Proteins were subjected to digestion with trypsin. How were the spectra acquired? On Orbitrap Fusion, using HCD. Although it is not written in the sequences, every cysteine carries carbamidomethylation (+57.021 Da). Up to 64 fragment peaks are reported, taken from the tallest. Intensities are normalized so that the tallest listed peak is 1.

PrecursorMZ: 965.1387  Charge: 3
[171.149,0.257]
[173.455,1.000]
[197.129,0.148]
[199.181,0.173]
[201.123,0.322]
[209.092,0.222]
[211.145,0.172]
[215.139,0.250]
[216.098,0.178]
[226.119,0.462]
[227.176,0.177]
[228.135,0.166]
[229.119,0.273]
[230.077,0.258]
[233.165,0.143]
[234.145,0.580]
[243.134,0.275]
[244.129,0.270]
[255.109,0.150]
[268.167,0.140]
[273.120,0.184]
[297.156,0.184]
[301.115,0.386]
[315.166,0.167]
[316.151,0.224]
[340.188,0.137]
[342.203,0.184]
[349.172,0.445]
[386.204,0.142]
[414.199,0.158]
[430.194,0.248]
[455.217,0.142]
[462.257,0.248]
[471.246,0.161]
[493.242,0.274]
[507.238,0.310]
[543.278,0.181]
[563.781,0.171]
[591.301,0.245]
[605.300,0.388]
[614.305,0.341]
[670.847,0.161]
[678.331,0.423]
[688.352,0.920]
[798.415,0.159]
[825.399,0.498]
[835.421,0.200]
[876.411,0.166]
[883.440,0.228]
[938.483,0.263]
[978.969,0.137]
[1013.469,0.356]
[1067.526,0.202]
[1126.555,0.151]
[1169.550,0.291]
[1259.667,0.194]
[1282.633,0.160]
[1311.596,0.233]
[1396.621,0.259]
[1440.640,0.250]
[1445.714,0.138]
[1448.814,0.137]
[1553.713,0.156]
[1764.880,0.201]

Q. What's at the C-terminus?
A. Lysine (K).

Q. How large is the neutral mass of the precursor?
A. 2892.394 Da, i.e. (m/z − 1.00728) × 3.

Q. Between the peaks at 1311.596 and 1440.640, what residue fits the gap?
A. The residue matching the gap of 129.044 is glutamate (E), residue mass 129.043.

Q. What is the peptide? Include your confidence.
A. DKADIFEGHITLLEDEELFSEIDSK (prob. 99%)

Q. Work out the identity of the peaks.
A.
197.129 → internal IT-H2O
199.181 → internal LL-CO
201.123 → internal DI-CO
215.139 → internal IT
226.119 → b2-H2O
227.176 → internal LL
229.119 → internal DI
234.145 → y2
243.134 → internal LE
244.129 → b2
297.156 → b3-H2O
315.166 → b3
316.151 → internal IDS
349.172 → y3
430.194 → b4
462.257 → y4
471.246 → internal LLED
507.238 → b9++
543.278 → b5
563.781 → b10++
591.301 → y5
605.300 → b11-H2O++
614.305 → b11++
670.847 → b12++
678.331 → y6
825.399 → y7
876.411 → b8
938.483 → y8
1013.469 → b9
1067.526 → y9
1126.555 → b10
1311.596 → y11
1440.640 → y12
1553.713 → y13
Probable co-eluting peptide: DGGAIAYLGNYFPLEDSK/2 at m/z 965.46, with b3 230.077, b4 301.115, b5 414.199, y6 688.352, y7 835.421, y10 1169.550, y11 1282.633